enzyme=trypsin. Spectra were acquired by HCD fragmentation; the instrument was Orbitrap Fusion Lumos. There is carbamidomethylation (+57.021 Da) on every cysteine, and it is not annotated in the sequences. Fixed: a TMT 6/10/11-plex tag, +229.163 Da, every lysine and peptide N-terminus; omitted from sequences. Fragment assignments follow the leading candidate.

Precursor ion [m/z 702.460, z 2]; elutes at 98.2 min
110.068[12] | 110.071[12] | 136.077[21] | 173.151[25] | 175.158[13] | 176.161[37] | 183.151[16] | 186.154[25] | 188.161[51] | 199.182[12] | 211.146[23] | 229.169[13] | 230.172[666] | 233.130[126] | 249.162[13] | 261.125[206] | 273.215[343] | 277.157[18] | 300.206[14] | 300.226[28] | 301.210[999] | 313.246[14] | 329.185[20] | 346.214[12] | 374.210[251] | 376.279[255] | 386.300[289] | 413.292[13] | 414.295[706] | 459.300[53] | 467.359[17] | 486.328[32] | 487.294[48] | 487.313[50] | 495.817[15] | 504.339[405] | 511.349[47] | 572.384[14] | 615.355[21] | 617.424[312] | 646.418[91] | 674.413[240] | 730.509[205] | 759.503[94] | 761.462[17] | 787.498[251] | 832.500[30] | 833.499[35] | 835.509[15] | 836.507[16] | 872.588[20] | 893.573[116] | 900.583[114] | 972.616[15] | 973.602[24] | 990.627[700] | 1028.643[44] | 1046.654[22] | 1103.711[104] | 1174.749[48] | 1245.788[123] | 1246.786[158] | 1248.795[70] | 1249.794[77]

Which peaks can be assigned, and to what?
y1 +K (376.279); y2 +Q (504.339); y3 +I (617.424); y4 +L (730.509); y5 +Y (893.573); y6 +P (990.627); y6²⁺ (495.817); y7 +L (1103.711); b1 +A (301.210); b2 +L (414.295); b3 +P (511.349); b4 +Y (674.413); b5 +L (787.498); b6 +I (900.583); b7 +Q (1028.643); y2-H2O (486.328); y2-NH3 (487.313); y6-NH3 (973.602); a1 (273.215); a2 (386.300); a4 (646.418); a5 (759.503); a6 (872.588); internal LP-CO (183.151); internal LP (211.146); internal PY-CO (233.130); internal YL-CO (249.162); internal PY (261.125); internal YL (277.157); internal LPY (374.210); internal LPYL (487.294); internal PYLIQ (615.355); imm(Y) (136.077); cleaved tag (230.172)

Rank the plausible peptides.
* ALPYLIQK 99%

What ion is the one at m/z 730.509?
Identity of m/z 730.509: y4 - the last 4 residues (LIQK), charge 1+.

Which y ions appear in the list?
y1, y2, y3, y4, y5, y6 and y7.

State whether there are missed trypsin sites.
None present.

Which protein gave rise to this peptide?
pyridoxal kinase (Dhaf_2653, B8FW67), residues 272 to 279.